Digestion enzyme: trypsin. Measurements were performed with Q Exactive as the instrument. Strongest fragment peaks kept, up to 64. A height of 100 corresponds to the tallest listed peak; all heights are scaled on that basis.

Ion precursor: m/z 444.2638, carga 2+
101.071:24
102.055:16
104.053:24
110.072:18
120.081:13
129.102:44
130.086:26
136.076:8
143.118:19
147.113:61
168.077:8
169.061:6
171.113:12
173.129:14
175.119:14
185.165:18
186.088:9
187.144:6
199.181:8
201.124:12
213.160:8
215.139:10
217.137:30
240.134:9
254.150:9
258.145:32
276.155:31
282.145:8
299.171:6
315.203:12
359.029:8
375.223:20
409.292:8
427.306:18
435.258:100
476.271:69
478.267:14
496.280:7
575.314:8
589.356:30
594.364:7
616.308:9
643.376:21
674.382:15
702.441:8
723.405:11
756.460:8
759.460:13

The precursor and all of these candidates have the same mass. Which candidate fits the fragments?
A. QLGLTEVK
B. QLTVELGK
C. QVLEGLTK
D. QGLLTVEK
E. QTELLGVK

D
Match counts for b and y ions: 6 for A, 2 for B, 2 for C, 9 for D and 2 for E.

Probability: 0.99
Peak identities:
101.071: a1
102.055: immonium E
129.102: y1-H2O
130.086: y1-NH3
143.118: int. GL-CO
147.113: y1
168.077: b2-H2O
169.061: b2-NH3
171.113: int. GL
173.129: int. TV-CO
186.088: b2
187.144: int. LT-CO
201.124: int. TV
215.139: int. LT
258.145: y2-H2O
276.155: y2
282.145: b3-NH3
299.171: b3
375.223: y3
435.258: precursor-H2O 2+
476.271: y4
496.280: b5-NH3
589.356: y5
594.364: b6-H2O
702.441: y6
723.405: b7-H2O
759.460: y7